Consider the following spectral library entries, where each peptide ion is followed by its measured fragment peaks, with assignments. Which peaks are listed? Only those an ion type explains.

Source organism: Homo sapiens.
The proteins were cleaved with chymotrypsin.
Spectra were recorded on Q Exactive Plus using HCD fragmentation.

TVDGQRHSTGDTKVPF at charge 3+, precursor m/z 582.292
[263.138,100%] y2
[173.128,64%] a2
[732.861,24%] b14-H2O²⁺
[692.333,21%] b13²⁺
[741.868,17%] b14²⁺
[201.123,11%] b2
[577.761,8%] b11²⁺
[683.329,6%] b13-H2O²⁺
[230.149,6%] internal-TK
[628.283,6%] b12²⁺
[110.071,6%] H immonium
[1154.515,5%] b11
[101.071,5%] Q immonium
[362.208,5%] y3
[619.280,4%] b12-H2O²⁺
[773.377,4%] y14²⁺+i
[772.873,4%] y14²⁺
[397.700,3%] b7²⁺
[657.326,2%] b6
[794.392,2%] b7
[197.129,2%] internal-VP
[1255.564,2%] b12
[316.149,2%] b3
[120.081,2%] F immonium
[441.212,2%] b8²⁺
[576.622,2%] precursor-NH3³⁺
[689.343,2%] y6-NH3
How sure: 99%